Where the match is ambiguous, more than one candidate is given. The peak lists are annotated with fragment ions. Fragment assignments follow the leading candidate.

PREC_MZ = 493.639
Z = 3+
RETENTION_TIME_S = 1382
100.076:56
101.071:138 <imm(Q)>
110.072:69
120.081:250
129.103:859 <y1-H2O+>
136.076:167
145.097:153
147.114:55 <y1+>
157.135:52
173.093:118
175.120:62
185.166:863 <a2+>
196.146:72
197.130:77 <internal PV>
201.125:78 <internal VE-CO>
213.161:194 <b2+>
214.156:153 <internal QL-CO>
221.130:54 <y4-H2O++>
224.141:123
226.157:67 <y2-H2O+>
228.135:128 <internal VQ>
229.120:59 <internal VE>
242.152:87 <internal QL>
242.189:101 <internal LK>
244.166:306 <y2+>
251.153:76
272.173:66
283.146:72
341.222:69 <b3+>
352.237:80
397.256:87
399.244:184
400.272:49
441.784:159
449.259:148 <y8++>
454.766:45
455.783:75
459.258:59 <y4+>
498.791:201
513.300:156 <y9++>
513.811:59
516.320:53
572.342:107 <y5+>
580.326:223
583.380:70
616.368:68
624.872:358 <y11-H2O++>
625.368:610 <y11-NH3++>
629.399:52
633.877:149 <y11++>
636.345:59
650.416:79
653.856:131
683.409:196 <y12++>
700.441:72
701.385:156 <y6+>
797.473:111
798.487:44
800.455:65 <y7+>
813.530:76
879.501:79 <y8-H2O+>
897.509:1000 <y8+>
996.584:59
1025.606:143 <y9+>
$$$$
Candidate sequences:
1) LVQLKPVELNTPK, very strong, 99%
PTMs: none; Formula: C68H119N17O19; Monoisotopic mass: 1477.8868 Da; Share of listed intensity explained: 66%; Bonds covered: 11 of 12; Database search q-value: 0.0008; From protein: Acetoin utilization protein AcuA (SAMN02745219_02947, A0A1M6KQP6); Position in protein: 4-16; Termini: one end was not made by the enzyme; Residues whose order the peaks leave open: N10-T11

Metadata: Taxonomy: Desulfofundulus sp. TPOSR. Conditions of this sample: strain: TPOSR (DSM 110707); genome: GCF_011393055.1; material: cells; treatment: lactate (20 mM) as electron donor; time: mid-exponential phase. The digesting enzyme was trypsin. The fragmentation method was HCD, and the measurements were made on Orbitrap Exploris 480.